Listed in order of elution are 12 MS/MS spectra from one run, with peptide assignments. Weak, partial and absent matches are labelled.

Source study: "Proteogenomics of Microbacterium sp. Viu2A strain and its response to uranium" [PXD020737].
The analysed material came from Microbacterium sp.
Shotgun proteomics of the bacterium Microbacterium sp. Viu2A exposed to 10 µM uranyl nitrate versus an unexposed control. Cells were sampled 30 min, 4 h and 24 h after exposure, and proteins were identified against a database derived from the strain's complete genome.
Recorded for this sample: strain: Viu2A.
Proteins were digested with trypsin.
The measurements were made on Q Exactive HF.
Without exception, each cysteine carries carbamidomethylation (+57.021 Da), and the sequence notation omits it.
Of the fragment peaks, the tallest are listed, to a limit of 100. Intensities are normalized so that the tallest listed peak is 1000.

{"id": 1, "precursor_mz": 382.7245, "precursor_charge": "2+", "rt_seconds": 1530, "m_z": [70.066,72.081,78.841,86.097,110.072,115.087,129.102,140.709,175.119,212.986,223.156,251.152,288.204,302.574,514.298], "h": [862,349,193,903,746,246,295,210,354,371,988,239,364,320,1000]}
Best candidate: KFLSGGR
Confidence: 0.25
Close rivals: none of these - 0.75
Peak assignments: 86.097 = immonium L/I; 175.119 = y1

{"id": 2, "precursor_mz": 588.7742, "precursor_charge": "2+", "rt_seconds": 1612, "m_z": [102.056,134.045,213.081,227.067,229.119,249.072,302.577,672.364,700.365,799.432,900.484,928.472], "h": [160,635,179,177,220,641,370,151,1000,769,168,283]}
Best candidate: VDRETVVEDD
Confidence: 0.90
Matched intensity: 85%
Order not shown by the fragments: V1-V6
Peak assignments: 102.056 = immonium E; 134.045 = y1; 229.119 = internal VE; 249.072 = y2; 672.364 = a6; 700.365 = b6; 799.432 = b7; 900.484 = a8; 928.472 = b8

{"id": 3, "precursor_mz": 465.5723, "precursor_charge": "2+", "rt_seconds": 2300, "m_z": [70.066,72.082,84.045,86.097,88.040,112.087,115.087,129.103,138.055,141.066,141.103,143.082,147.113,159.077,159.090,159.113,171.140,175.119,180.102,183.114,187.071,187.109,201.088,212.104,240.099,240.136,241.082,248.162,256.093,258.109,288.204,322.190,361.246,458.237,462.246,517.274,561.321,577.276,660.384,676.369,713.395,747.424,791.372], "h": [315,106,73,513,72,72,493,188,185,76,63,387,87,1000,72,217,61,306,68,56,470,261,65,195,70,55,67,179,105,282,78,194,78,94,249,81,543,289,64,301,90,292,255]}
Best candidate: unknown

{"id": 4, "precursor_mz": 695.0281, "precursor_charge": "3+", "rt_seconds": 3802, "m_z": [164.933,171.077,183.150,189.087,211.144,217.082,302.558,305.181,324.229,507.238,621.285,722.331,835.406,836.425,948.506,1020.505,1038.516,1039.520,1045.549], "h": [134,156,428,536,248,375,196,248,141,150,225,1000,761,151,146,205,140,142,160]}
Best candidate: SEGVSVHAIGTPLITNSDGTK
Confidence: 0.90
Matched intensity: 89%
Order not shown by the fragments: S1-E2, G3-T11, S17-D18, G19-K21
Peak assignments: 183.150 = internal PL-CO; 189.087 = a2; 211.144 = internal PL; 217.082 = b2; 305.181 = y3; 324.229 = internal PLI; 507.238 = y5; 621.285 = y6; 722.331 = y7; 835.406 = y8; 948.506 = y9; 1020.505 = b11-H2O; 1038.516 = b11; 1039.520 = b11+i; 1045.549 = y10

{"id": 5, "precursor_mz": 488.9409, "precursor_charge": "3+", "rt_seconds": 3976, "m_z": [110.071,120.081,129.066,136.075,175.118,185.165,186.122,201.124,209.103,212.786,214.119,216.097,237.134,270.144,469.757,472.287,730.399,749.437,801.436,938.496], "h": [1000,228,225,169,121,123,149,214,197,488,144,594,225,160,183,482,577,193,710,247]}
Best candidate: TNVLVHAGAIWQR
Confidence: 0.90
Matched intensity: 68%
Order not shown by the fragments: T1-N2, V3-V5, G8-Q12
Peak assignments: 110.071 = immonium H; 129.066 = internal AG; 175.118 = y1; 186.122 = internal NV-CO; 209.103 = internal HA; 214.119 = internal NV; 216.097 = b2; 237.134 = internal VH; 469.757 = y8^2; 730.399 = y6; 801.436 = y7; 938.496 = y8

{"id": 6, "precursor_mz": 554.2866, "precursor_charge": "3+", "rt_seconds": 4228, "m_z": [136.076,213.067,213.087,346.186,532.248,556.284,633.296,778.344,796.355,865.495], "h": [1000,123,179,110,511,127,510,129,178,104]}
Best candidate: LSAHFPVLYTGENGR
Confidence: 0.90
Matched intensity: 90%
Order not shown by the fragments: L1-F5, P6-L8, G11-E12, N13-R15
Peak assignments: 136.076 = immonium Y; 346.186 = y3; 532.248 = y5; 556.284 = b5; 633.296 = y6; 778.344 = y7-H2O; 796.355 = y7; 865.495 = b8

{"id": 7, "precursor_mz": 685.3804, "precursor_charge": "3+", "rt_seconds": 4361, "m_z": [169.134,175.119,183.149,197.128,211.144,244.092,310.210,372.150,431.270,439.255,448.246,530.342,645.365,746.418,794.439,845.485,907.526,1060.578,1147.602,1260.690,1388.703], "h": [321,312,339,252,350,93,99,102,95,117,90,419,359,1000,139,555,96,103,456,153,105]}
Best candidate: unassigned

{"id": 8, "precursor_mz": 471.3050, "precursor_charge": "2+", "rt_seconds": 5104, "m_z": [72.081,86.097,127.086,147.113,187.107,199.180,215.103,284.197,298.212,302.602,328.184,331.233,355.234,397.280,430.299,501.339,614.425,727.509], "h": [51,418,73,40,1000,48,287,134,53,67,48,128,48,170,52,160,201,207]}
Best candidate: DVVLVGVLK
Confidence: 0.85
Close rivals: none of these - 0.15
Matched intensity: 63%
Order not shown by the fragments: D1-V2, V3-L8
Peak assignments: 72.081 = immonium V; 86.097 = immonium L/I; 147.113 = y1; 187.107 = a2; 215.103 = b2; 727.509 = y7

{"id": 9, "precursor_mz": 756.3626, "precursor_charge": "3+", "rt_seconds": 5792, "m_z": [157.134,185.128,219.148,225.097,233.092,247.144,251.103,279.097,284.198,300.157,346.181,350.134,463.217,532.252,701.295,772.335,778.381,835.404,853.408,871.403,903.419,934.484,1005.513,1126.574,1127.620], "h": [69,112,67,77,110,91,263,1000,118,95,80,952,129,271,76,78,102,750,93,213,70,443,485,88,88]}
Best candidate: YDALVFVDDSHAVGFVGENGR
Confidence: 0.99
Matched intensity: 88%
Order not shown by the fragments: Y1-D2, F6-H11, F15-V16, G17-E18, N19-R21
Peak assignments: 157.134 = internal AL-CO; 185.128 = internal AL; 219.148 = internal VF-CO; 225.097 = internal SH; 247.144 = internal VF; 251.103 = a2; 279.097 = b2; 284.198 = internal ALV; 300.157 = internal DAL; 346.181 = y3; 350.134 = b3; 463.217 = b4; 532.252 = y5; 778.381 = y7; 835.404 = y8; 853.408 = y16^2; 934.484 = y9; 1005.513 = y10

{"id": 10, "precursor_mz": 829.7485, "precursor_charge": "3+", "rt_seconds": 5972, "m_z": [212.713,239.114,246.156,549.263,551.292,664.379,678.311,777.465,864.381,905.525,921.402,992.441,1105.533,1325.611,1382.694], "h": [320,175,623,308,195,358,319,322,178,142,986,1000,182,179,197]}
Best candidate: THIAQILQQEGYIAGWETSDAR
Confidence: 0.99
Matched intensity: 94%
Order not shown by the fragments: T1-H2, I3-Q5, Q9-E10, G11-Y12, T18-D20, A21-R22
Peak assignments: 239.114 = b2; 246.156 = y2; 549.263 = y5; 551.292 = b5; 664.379 = b6; 678.311 = y6; 777.465 = b7; 864.381 = y7; 905.525 = b8; 921.402 = y8; 992.441 = y9; 1105.533 = y10; 1325.611 = y12; 1382.694 = b12

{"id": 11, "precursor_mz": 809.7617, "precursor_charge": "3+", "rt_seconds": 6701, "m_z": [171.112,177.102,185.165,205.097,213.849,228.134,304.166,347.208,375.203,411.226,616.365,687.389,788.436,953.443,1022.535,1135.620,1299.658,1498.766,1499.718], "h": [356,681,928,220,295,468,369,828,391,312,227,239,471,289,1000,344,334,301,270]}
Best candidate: AVGFVGSTPIAEYIYATAAANGKR
Confidence: 0.90
Matched intensity: 72%
Order not shown by the fragments: A1-V2, V5-I10, A11-Y13, Y15-A16, A18-R24
Peak assignments: 171.112 = b2; 177.102 = internal GF-CO; 205.097 = internal GF; 228.134 = b3; 304.166 = internal VGF; 347.208 = a4; 375.203 = b4; 411.226 = internal PIAE; 687.389 = y7; 788.436 = y8; 1022.535 = y10; 1135.620 = y11; 1498.766 = y14

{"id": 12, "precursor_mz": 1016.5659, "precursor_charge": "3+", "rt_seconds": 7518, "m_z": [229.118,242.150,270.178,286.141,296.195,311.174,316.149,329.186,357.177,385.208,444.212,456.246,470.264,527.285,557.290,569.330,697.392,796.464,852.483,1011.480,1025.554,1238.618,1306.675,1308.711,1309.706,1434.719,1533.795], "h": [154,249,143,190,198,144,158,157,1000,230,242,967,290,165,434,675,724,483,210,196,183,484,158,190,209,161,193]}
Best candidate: unassigned